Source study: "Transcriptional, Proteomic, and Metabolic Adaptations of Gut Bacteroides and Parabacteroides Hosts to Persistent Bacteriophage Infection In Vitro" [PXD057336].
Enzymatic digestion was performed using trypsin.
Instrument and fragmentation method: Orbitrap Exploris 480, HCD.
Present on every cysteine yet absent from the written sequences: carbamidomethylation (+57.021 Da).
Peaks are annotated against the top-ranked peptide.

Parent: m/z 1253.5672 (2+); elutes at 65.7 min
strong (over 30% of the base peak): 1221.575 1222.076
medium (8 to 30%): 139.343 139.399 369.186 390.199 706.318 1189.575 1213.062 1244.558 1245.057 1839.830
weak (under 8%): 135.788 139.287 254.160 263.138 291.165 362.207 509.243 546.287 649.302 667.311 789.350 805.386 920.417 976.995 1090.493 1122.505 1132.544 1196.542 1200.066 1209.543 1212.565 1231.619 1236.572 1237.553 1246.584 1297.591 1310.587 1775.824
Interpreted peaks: 390.20 -> y3 | 546.29 -> y5 | 706.32 -> y6 | 805.39 -> y7 | 1196.54 -> y10 | 1297.59 -> y11 | 649.30 -> y11^2 | 1839.83 -> y16 | 920.42 -> y16^2 | 1122.51 -> y20^2 | 263.14 -> b2 | 362.21 -> b3 | 509.24 -> b4 | 667.31 -> b6 | 1209.54 -> b11 | 1310.59 -> b12 | 1132.54 -> y10-CH4SO | 1775.82 -> y16-CH4SO | 1221.58 -> parent-CH4SO^2 | 1244.56 -> parent-H2O^2 | 1245.06 -> parent-NH3^2 | 1222.08 -> parent-CH4SO^2+i
First choice: YVVM(+15.99)SAPSKDDTPM(+15.99)FVCGVNEK 0.90
Modified residues: oxidation on M4 and oxidation on M14 | Chemical formula: C107H168N26O37S3 | Theoretical neutral mass: 2505.1226 Da | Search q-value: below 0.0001 | Order taken from the database: Y1-V2, S5-A6, P7-D11, P13-F15, G18-V19, N20-K22